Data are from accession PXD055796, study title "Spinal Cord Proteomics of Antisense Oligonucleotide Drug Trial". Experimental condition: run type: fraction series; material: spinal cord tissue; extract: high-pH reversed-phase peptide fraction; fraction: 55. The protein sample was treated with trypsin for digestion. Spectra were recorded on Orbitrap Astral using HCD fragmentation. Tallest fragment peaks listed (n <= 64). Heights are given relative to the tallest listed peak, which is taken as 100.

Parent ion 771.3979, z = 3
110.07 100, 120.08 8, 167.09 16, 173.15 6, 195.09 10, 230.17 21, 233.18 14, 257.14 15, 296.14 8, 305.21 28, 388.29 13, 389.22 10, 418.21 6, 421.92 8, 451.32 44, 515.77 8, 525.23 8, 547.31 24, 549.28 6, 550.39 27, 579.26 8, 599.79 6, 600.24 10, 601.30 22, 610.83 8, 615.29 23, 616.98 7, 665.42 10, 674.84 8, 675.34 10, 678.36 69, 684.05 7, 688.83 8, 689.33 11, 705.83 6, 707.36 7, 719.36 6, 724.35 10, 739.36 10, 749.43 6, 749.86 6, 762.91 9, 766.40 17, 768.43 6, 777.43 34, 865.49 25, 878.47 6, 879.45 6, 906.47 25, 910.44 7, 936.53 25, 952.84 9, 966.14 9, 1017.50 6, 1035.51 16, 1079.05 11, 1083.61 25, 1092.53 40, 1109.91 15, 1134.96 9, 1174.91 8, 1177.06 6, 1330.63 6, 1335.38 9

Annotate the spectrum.
451.32 y1 +K[+304.2071]; 550.39 y2 +V; 665.42 y3 +D; 865.49 y5 +AE; 936.53 y6 +A; 1083.61 y7 +F; 610.83 y8 2+ +H; 547.31 b3 +[+304.2071]-GNA; 678.36 b4 +M; 777.43 b5 +V; 906.47 b6 +E; 1035.51 b7 +E; 1092.53 b8 +G; 615.29 b9 2+ +H; 688.83 b10 2+ +F; 724.35 b11 2+ +A; 389.22 y4-NH3 2+; 910.44 y14-NH3 2+; 1017.50 b7-H2O; 749.43 a5; 878.47 a6; 167.09 internal GH-CO; 195.09 internal GH; 110.07 immonium H; 120.08 immonium F; 305.21 intact tag; 689.33 b10 2+ 13C

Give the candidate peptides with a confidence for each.
  [+304.2071]-GNAMVEEGHFAAEDVK[+304.2071] (confident)

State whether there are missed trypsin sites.
No missed sites.

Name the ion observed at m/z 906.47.
m/z 906.47 is b6: the first 6 residues (GNAMVE), charge 1+.